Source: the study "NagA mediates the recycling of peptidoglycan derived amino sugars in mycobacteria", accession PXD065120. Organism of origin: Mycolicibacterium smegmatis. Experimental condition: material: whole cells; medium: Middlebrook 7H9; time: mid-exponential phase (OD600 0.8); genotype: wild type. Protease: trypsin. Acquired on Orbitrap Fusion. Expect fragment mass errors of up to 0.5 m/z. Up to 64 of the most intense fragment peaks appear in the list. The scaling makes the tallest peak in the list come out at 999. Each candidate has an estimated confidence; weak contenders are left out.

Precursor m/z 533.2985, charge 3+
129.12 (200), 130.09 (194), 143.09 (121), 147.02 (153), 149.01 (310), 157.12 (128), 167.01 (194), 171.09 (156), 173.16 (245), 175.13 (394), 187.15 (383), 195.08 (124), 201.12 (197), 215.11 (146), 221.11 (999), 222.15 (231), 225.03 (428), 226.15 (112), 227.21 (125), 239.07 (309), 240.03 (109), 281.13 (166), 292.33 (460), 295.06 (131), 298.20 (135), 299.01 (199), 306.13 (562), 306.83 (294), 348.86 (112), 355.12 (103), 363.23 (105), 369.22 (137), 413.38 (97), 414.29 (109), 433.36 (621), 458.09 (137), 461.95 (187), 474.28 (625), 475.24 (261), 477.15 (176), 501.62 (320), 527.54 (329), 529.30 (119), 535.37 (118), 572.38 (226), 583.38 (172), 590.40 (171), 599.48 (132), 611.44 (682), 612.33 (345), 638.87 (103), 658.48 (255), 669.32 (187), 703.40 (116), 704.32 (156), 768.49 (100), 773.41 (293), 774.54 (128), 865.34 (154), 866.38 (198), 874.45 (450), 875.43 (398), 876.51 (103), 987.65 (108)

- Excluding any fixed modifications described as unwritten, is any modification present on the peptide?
  Nope.

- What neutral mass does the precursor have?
  Subtract 1.00728 from the m/z and multiply the result by 3: 1596.874 Da.

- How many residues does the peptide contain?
  A total of 13 residues.

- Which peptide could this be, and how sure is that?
  RFLGHLTDEQLLR
Confidence in the match: 0.99

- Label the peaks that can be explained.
  - a1, 129.12
- y1-H2O, 157.12
- y1, 175.13
- y3^2, 201.12
- b5^2, 306.13
- b7^2, 413.38
- b8-H2O^2, 461.95
- b4, 474.28
- b4 13C, 475.24
- prec-H2O^3, 527.54
- y4, 529.30
- b9^2, 535.37
- a5, 583.38
- b10-H2O^2, 590.40
- b10^2, 599.48
- b5, 611.44
- b5 13C, 612.33
- y5, 658.48
- b12-H2O^2, 703.40
- y6, 773.41
- y6 13C, 774.54
- y7, 874.45
- y8, 987.65

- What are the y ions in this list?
  y1, y3, y4, y5, y6, y7 and y8.

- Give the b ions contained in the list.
  b4, b5, b7, b9 and b10.